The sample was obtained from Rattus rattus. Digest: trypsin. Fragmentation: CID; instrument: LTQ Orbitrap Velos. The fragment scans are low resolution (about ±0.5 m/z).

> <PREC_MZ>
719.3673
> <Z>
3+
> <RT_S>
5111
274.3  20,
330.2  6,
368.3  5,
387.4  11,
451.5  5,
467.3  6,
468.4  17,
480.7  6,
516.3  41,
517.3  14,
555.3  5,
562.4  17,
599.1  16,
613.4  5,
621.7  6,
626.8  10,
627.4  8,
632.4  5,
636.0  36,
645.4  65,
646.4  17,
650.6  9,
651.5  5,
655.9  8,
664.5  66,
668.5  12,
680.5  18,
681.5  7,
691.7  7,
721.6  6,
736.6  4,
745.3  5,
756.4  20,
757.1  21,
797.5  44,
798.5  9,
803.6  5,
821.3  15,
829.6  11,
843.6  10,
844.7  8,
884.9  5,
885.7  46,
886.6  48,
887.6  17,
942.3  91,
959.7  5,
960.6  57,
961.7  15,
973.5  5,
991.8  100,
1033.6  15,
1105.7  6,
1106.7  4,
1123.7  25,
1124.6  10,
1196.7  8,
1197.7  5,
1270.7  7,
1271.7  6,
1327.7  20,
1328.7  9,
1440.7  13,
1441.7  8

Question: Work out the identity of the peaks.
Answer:
274.3: y_2 +VR
387.4: y_3 +L
516.3: y_4 +E
645.4: y_5 +E
829.6: y_7 +LA
886.6: y_8 +G
1033.6: y_9 +M(ox)
1196.7: y_10 +Y
599.1: y_10²⁺
680.5: y_11²⁺ +Y
468.4: b_1 +(itraq8)-Y
555.3: b_2 +S
668.5: b_3 +L
797.5: b_4 +E
960.6: b_5 +Y
1123.7: b_6 +Y
562.4: b_6²⁺
1270.7: b_7 +M(ox)
636.0: b_7²⁺
1327.7: b_8 +G
664.5: b_8²⁺
1440.7: b_9 +L
756.4: b_10²⁺ +A
821.3: b_11²⁺ +E
885.7: b_12²⁺ +E
942.3: b_13²⁺ +L
991.8: b_14²⁺ +V
1105.7: b_6-H2O
626.8: b_7-H2O²⁺
646.4: y_5+i
798.5: b_4+i
887.6: y_8+i
961.7: b_5+i
1106.7: b_6-H2O+i
1124.6: b_6+i
1197.7: y_10+i
1271.7: b_7+i
1328.7: b_8+i
1441.7: b_9+i

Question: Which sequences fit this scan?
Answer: (itraq8)-YSLEYYM(ox)GLAEELVR - confident, 99%

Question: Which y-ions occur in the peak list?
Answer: y2, y3, y4, y5, y7, y8, y9, y10 and y11.